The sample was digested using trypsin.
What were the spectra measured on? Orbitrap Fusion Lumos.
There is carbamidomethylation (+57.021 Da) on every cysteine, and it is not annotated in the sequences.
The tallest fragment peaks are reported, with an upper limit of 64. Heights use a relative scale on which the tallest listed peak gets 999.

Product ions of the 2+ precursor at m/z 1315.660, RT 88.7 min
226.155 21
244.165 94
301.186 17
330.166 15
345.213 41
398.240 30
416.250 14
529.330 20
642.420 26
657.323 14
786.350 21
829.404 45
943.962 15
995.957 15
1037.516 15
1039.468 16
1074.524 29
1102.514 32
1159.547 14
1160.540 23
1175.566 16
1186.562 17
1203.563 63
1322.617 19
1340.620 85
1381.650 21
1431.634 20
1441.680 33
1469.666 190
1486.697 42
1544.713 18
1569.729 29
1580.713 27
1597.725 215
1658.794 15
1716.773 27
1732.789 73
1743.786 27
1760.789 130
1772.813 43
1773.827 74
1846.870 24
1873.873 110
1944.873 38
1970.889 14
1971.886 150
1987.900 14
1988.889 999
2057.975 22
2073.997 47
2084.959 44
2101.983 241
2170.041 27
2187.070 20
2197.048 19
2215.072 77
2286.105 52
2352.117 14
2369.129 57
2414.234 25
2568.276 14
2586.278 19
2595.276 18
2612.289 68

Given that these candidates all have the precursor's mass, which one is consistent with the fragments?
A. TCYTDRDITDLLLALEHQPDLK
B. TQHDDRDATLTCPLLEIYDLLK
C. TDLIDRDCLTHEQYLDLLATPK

Choice C (TDLIDRDCLTHEQYLDLLATPK). Matched b and y ions per candidate: 0 for A, 0 for B and 19 for C.

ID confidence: 0.99
Fragment matches:
ion	m/z
y2-H2O	226.155
y2	244.165
b3	330.166
y3	345.213
y4-H2O	398.240
y4	416.250
y5	529.330
y6	642.420
b7	829.404
a9	1074.524
b9	1102.514
a10	1175.566
b10	1203.563
b11-H2O	1322.617
b11	1340.620
a12	1441.680
b12	1469.666
a13	1569.729
b13	1597.725
a14	1732.789
b14	1760.789
b15	1873.873
b16-H2O	1970.889
b16-NH3	1971.886
b16	1988.889
a17	2073.997
b17-NH3	2084.959
b17	2101.983
y18-H2O	2170.041
a18	2187.070
b18-H2O	2197.048
b18	2215.072
b19	2286.105
b20-H2O	2369.129
y20	2414.234